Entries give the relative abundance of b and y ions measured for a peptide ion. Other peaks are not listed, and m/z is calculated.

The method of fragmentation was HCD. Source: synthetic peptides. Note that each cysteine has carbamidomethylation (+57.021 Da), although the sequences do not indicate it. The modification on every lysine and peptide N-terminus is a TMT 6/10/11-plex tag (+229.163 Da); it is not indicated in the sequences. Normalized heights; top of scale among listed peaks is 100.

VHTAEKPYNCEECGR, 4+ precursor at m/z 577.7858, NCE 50
1184.446 (4) y9; 1087.393 (5) y8; 924.330 (9) y7; 810.287 (12) y6;
767.425 (12) b5; 650.256 (12) y5; 638.382 (8) b4; 567.345 (12) b3;
562.845 (9) b6++; 521.214 (29) y4; 466.298 (59) b2; 392.171 (30) y3;
384.216 (5) b5++; 375.566 (3) b6+++; 329.239 (100) b1; 319.695 (8) b4++;
284.176 (33) b3++; 233.652 (56) b2++; 232.140 (15) y2; 175.119 (29) y1

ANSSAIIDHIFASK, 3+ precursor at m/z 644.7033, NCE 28
1001.547 (29) b8; 931.556 (3) y6; 886.520 (7) b7; 794.497 (21) y5;
773.435 (14) b6; 735.401 (7) b12++; 699.883 (12) b11++; 681.413 (100) y4;
660.351 (13) b5; 626.348 (50) b10++; 580.337 (3) y8++; 569.806 (70) b9++;
534.345 (32) y3; 523.795 (3) y7++; 466.282 (14) y6++; 463.308 (19) y2;
376.276 (8) y1

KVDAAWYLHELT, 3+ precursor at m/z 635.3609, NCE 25
836.467 (5) b10++; 771.945 (21) b9++; 703.416 (100) b8++; 646.874 (58) b7++;
565.342 (21) b6++; 499.251 (21) y4; 472.302 (5) b5++; 401.265 (37) b3++;
362.192 (5) y3

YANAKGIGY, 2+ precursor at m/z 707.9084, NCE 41
1022.583 (31) y8; 951.546 (15) y7; 837.503 (22) y6; 766.466 (30) y5;
649.351 (59) b4; 588.861 (11) b7++; 578.314 (100) b3; 532.319 (41) b6++;
503.808 (26) b5++; 464.271 (63) b2; 393.234 (87) b1; 182.081 (9) y1

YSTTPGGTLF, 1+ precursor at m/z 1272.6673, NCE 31
1107.588 (13) b9; 994.504 (22) b8; 893.457 (14) b7; 836.435 (10) b6;
692.361 (6) y7; 682.361 (100) b4; 591.314 (36) y6; 581.313 (54) b3;
480.266 (25) b2; 393.234 (27) b1; 279.170 (1) y2

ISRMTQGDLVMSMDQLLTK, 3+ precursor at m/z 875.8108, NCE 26
1794.875 (5) b14; 1679.891 (2) y13; 1548.807 (4) b12; 1507.843 (7) y11;
1461.776 (6) b11; 1394.758 (4) y10; 1330.735 (16) b10; 1295.690 (18) y9;
1231.667 (12) b9; 1164.650 (24) y8; 1142.089 (4) y18++; 1118.583 (18) b8;
1077.618 (14) y7; 1075.054 (11) b17++; 1018.512 (27) b16++; 1003.556 (3) b7;
961.970 (52) b15++; 946.577 (30) y6; 897.941 (75) b14++; 840.428 (11) b13++;
818.476 (3) b5; 774.907 (36) b12++; 731.391 (37) b11++; 717.428 (5) b4;
703.492 (38) y4; 665.871 (60) b10++; 616.337 (47) b9++; 590.407 (87) y3;
586.387 (2) b3; 559.795 (100) b8++; 477.323 (85) y2; 473.771 (2) b6++;
376.276 (63) y1; 359.218 (3) b4++; 343.254 (15) b1; 293.697 (3) b3++